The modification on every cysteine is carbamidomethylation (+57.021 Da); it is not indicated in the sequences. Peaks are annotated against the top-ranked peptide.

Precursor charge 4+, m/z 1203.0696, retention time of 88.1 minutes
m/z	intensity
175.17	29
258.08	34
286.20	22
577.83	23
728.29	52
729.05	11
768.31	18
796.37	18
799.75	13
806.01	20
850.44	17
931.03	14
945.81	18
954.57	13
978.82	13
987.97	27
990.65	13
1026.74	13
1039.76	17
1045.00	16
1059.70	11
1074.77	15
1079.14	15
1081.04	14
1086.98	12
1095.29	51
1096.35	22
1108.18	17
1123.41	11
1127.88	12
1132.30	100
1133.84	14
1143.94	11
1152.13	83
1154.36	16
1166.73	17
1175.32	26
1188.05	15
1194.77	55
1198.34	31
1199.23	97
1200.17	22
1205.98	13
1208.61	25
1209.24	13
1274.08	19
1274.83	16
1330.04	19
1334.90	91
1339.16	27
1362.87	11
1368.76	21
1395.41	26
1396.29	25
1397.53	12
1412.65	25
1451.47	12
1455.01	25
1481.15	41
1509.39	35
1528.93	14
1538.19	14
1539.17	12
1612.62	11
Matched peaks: 175.17 = y(1); 577.83 = y(9)++; 1455.01 = y(12); 1095.29 = y(18)++; 768.31 = y(19)+++; 1208.61 = y(20)++; 806.01 = y(20)+++; 1274.08 = y(21)++; 1395.41 = y(23)++; 1074.77 = y(27)+++; 286.20 = b(2); 954.57 = b(15)++; 1198.34 = b(19)++; 1081.04 = b(26)+++; 1528.93 = y(26)-H2O++; 258.08 = a(2); 728.29 = y(12)++ or b(11)-H2O++; 1132.30 = b(18)++ or b(28)-H2O+++; 1538.19 = y(26)++ or b(25)-H2O++
Putative peptide: WVYQMTPHDEWDFDGINEMILTDQKFDGKDRPLLTHFDR (90%)
Mods: none; Calculated mass: 4808.2428 Da; Explained intensity: 35%; Cleavages seen: 12 of 38; Order not fixed by the main ion series: W1-V2, Y3-D12, F13-G15, N17-E18, T22-F26, G28-D30, R31-D38

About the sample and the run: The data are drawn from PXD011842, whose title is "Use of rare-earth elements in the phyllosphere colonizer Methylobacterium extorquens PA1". Material from Methylorubrum extorquens PA1 was analysed. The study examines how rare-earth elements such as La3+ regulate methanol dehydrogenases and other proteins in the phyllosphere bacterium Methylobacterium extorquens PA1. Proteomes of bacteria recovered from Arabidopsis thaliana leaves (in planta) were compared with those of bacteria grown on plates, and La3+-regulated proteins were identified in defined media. Experimental condition: strain: PA1; material: bacterial cells; setting: in planta (Arabidopsis thaliana phyllosphere). The enzyme used for digestion was trypsin. Acquisition: HCD on Orbitrap Fusion. Fragments were measured at unit resolution, so match them within 0.5 m/z.